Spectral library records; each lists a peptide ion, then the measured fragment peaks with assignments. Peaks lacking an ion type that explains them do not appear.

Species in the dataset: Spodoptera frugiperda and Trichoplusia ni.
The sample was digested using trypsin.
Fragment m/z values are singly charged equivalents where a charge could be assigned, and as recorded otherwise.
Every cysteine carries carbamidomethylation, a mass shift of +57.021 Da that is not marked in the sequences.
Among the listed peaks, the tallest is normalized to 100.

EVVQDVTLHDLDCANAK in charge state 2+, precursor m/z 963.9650
• 110.07 / 12 immonium H
• 129.10 / 26 y1-H2O+
• 130.09 / 17 y1-NH3+
• 133.04 / 6 immonium C(cam)
• 147.11 / 27 y1+
• 200.14 / 7 y2-H2O+
• 201.12 / 88 a2+
• 211.11 / 25 b2-H2O+
• 218.15 / 33 y2+
• 228.13 / 35 int VQ
• 229.12 / 100 b2+
• 244.09 / 36 int QD
• 253.09 / 8 int HD
• 310.18 / 25 b3-H2O+
• 315.17 / 16 y3-NH3+
• 327.20 / 8 int VVQ
• 328.19 / 22 b3+
• 332.19 / 28 y3+
• 343.16 / 73 int VQD
• 346.12 / 7 int CAN
• 403.23 / 14 y4+
• 442.23 / 8 int VVQD
• 444.21 / 6 int QDVT
• 481.20 / 13 int HDLD
• 553.26 / 20 b5-H2O+
• 563.26 / 48 y5+
• 571.27 / 21 b5+
• 670.34 / 6 b6+
• 678.29 / 15 y6+
• 678.83 / 6 y12++
• 753.38 / 8 b7-H2O+
• 791.37 / 27 y7+
• 906.40 / 42 y8+
• 1021.53 / 8 b9+
• 1026.43 / 12 y9-NH3+
• 1043.46 / 93 y9+
• 1136.56 / 13 b10+
• 1139.51 / 10 y10-NH3+
• 1156.54 / 36 y10+
• 1240.56 / 8 y11-NH3+
• 1257.59 / 60 y11+
• 1356.66 / 17 y12+
• 1471.68 / 34 y13+
• 1582.72 / 33 y14-NH3+
• 1599.74 / 16 y14+
• 1698.81 / 22 y15+
• 1926.91 / 19 precursor+
Estimated confidence: confident

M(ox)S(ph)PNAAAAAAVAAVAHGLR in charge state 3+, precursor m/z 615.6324
• 110.07 / 6 immonium H
• 115.09 / 4 int AA-CO
• 143.08 / 6 int AA
• 143.12 / 7 int AV-CO
• 171.11 / 7 int AV
• 175.12 / 18 y1+
• 212.10 / 6 int PN
• 214.12 / 10 int AAA
• 217.06 / 13 b2-H3PO4+
• 241.65 / 6 y4++
• 242.15 / 7 int AAV
• 283.14 / 6 int PNA
• 285.15 / 9 int AAAA
• 313.19 / 5 int AAAV
• 315.04 / 8 b2+
• 345.22 / 13 y3+
• 354.18 / 3 int PNAA
• 482.28 / 25 y4+
• 499.20 / 4 b5-H3PO4+
• 553.32 / 48 y5+
• 570.24 / 6 b6-H3PO4+
• 641.27 / 15 b7-H3PO4+
• 652.39 / 38 y6+
• 668.21 / 3 b6+
• 712.31 / 26 b8-H3PO4+
• 723.43 / 61 y7+
• 739.25 / 15 b7+
• 783.35 / 27 b9-H3PO4+
• 794.46 / 100 y8+
• 810.28 / 26 b8+
• 854.38 / 15 b10-H3PO4+
• 881.32 / 21 b9+
• 893.53 / 37 y9+
• 952.36 / 4 b10+
• 953.45 / 6 b11-H3PO4+
• 964.57 / 25 y10+
• 1024.49 / 4 b12-H3PO4+
• 1035.60 / 18 y11+
• 1051.43 / 3 b11+
• 1106.64 / 11 y12+
• 1177.68 / 13 y13+
• 1248.72 / 4 y14+
Estimated confidence: confident